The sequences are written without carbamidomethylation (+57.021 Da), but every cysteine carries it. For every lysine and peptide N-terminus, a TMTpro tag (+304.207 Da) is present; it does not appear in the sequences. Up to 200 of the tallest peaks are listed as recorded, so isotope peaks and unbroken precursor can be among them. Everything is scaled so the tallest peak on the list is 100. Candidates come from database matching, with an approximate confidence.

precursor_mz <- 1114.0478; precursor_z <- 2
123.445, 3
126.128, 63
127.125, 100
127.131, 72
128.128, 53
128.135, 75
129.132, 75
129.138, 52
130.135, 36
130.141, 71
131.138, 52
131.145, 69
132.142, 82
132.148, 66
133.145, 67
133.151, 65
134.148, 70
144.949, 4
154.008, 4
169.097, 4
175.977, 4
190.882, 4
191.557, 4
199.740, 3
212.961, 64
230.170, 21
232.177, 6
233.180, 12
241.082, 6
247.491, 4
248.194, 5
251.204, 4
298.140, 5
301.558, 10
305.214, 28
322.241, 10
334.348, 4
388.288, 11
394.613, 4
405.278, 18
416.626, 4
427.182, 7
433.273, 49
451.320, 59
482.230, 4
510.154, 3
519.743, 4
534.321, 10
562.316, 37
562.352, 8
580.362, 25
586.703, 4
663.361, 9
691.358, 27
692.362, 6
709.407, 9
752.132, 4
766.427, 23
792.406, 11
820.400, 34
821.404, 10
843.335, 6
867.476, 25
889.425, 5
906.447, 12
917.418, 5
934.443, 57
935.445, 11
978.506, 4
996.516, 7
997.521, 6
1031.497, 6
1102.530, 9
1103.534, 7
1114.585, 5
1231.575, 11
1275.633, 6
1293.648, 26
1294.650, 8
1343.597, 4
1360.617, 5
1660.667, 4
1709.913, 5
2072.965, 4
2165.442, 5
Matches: {"QEEENPAEETGEEK": 0.99}
Modified residues: only the fixed ones
Calculated monoisotopic mass: 2226.0785 Da
Precursor error: +1.1 ppm
Share of listed intensity explained: 87%
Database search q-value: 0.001
Species: Rattus norvegicus
Neutral mass: 2226.081 Da
Order not fixed by the main ion series: none
Explained peaks: 451.32 -> y1; 580.36 -> y2; 709.41 -> y3; 766.43 -> y4; 867.48 -> y5; 996.52 -> y6; 1293.65 -> y9; 433.27 -> b1; 562.32 -> b2; 691.36 -> b3; 820.40 -> b4; 934.44 -> b5; 1031.50 -> b6; 1102.53 -> b7; 1231.58 -> b8; 1360.62 -> b9; 562.35 -> y2-H2O; 978.51 -> y6-H2O; 1275.63 -> y9-H2O; 917.42 -> b5-NH3; 1343.60 -> b9-NH3; 405.28 -> a1; 534.32 -> a2; 663.36 -> a3; 792.41 -> a4; 906.45 -> a5; 169.10 -> internal-PA; 298.14 -> internal-PAE; 427.18 -> internal-PAEE; 305.21 -> cleaved tag; 126.13 -> reporter ion; 127.13 -> reporter ion; 127.13 -> reporter ion; 128.13 -> reporter ion; 128.14 -> reporter ion; 129.13 -> reporter ion; 129.14 -> reporter ion; 130.14 -> reporter ion; 130.14 -> reporter ion; 131.14 -> reporter ion; 131.15 -> reporter ion; 132.14 -> reporter ion; 132.15 -> reporter ion; 133.15 -> reporter ion; 133.15 -> reporter ion; 134.15 -> reporter ion; 692.36 -> b3+i; 821.40 -> b4+i; 935.45 -> b5+i; 997.52 -> y6+i; 1103.53 -> b7+i; 1294.65 -> y9+i

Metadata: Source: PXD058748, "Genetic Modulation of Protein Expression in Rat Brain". The biological source of the sample is Rattus norvegicus. The sample: material: whole brain. Enzyme: trypsin. The measurements used Orbitrap Fusion as the mass spectrometer and HCD for fragmentation.